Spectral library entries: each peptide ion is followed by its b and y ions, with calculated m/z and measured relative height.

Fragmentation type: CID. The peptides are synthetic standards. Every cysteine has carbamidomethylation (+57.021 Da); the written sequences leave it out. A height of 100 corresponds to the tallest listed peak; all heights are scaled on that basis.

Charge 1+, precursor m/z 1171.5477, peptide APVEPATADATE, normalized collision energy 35
397.208 3 b4
435.172 2 y4
494.261 1 b5
565.298 10 b6
607.257 3 y6
666.346 13 b7
737.383 23 b8
775.347 100 y8
852.410 45 b9
904.389 21 y9
923.447 42 b10
1003.458 4 y10
1024.495 49 b11
1100.511 4 y11

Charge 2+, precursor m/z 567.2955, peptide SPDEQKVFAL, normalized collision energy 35
185.092 8 b2
203.139 37 y2
289.189 1 y5^2
300.119 17 b3
343.161 2 b6^2
350.207 20 y3
353.218 2 y6^2
392.695 6 b7^2
429.162 32 b4
449.276 9 y4
466.230 18 b8^2
475.253 11 y8^2
501.748 100 b9^2
523.779 46 y9^2
557.220 79 b5
577.371 22 y5
685.315 20 b6
705.429 34 y6
784.384 64 b7
834.472 17 y7
931.452 91 b8
949.499 22 y8
1002.489 50 b9

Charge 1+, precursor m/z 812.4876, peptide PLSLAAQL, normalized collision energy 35
260.160 2 y2
298.176 8 b3
331.198 2 y3
402.235 3 y4
411.260 13 b4
482.297 34 b5
515.319 5 y5
553.334 59 b6
602.351 12 y6
681.393 100 b7

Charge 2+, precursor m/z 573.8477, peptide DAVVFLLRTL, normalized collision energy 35
187.071 3 b2
233.150 34 y2
286.140 23 b3
381.747 1 y6^2
385.208 29 b4
389.251 58 y3
431.281 2 y7^2
457.777 31 b8^2
480.816 2 y8^2
502.335 50 y4
508.300 52 b9^2
516.334 3 y9^2
532.277 21 b5
615.419 42 y5
645.361 32 b6
758.445 40 b7
762.487 92 y6
861.556 10 y7
914.546 100 b8
1015.594 18 b9